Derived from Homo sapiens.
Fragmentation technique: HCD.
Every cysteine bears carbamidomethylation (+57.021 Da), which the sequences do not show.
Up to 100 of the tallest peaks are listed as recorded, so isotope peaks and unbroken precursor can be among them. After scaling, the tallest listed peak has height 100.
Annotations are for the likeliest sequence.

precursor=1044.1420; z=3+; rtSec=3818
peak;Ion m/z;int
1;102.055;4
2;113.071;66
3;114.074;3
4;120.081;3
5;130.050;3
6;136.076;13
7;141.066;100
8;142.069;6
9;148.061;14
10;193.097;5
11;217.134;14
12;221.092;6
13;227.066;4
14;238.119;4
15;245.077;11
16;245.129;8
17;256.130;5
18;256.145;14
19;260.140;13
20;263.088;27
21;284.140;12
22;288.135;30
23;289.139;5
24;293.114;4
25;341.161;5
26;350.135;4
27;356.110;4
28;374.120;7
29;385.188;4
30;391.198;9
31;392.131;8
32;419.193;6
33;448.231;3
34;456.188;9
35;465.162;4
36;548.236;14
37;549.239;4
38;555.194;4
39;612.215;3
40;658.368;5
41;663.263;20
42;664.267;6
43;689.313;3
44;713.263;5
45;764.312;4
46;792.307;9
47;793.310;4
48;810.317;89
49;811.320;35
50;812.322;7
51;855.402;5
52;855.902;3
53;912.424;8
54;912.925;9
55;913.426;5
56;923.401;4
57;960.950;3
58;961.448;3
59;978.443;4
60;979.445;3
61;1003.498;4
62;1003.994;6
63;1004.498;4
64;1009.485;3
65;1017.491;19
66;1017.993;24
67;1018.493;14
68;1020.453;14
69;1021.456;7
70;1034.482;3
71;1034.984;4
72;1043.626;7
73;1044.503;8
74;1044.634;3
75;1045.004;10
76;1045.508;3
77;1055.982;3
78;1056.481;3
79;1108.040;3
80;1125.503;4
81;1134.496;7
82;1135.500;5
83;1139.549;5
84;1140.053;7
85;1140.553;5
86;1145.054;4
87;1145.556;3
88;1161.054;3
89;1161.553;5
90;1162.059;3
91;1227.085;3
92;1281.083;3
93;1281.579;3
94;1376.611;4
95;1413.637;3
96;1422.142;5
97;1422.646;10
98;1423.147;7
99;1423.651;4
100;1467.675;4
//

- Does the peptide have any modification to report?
  Yes. Present: carbamylation on the N-terminus.

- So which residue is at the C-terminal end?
  E, that is, glutamate.

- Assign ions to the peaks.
  imm(E)	102.06
a1	113.07
a1 iso1	114.07
imm(F)	120.08
y1-H2O	130.05
imm(Y)	136.08
b1	141.07
b1 iso1	142.07
y1	148.06
GY-CO internal	193.10
FP-CO internal	217.13
GY internal	221.09
PTG-H2O internal	238.12
y2-H2O	245.08
FP internal	245.13
PTG internal	256.13
PW-CO internal	256.15
a2	260.14
y2	263.09
PW internal	284.14
b2	288.14
b2 iso1	289.14
YE internal	293.11
PWG internal	341.16
GYE internal	350.14
y3-H2O	374.12
b3	385.19
y3	392.13
PTGY internal	419.19
NPHV internal	448.23
PWGD internal	456.19
GYED internal	465.16
PTGYE internal	548.24
PTGYE internal iso1	549.24
y4	555.19
y5	612.22
PHVNPL internal	658.37
PTGYED internal	663.26
PTGYED internal iso1	664.27
y6	713.26
y7-H2O	792.31
y7-H2O iso1	793.31
y7	810.32
y7 iso1	811.32
y7 iso2	812.32
y8	923.40
y9	1020.45
y9 iso1	1021.46
b18 2+	1055.98
b18 2+ iso1	1056.48
y10	1134.50
y10 iso1	1135.50
b20 2+	1161.05
b20 2+ iso1	1161.55
b20 2+ iso2	1162.06
y25-NH3 2+	1413.64
y25 2+	1422.14
y25 2+ iso1	1422.65
y25 2+ iso2	1423.15
y25 2+ iso3	1423.65
y13	1467.68

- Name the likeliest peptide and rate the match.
  * (+43.01)-PFPWGDGNHTLFHNPHVNPLPTGYEDE [0.99]

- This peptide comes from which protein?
  Cytochrome c oxidase subunit 6A1, mitochondrial (COX6A1, P12074), residues 83 to 109.

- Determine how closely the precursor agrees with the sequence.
  The expected m/z is 1044.1408, making the error +1.2 ppm.

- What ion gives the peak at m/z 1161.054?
  The ion b20 2+ gives the peak at m/z 1161.054; it corresponds to the first 20 residues (PFPWGDGNHTLFHNPHVNPL), charge 2+.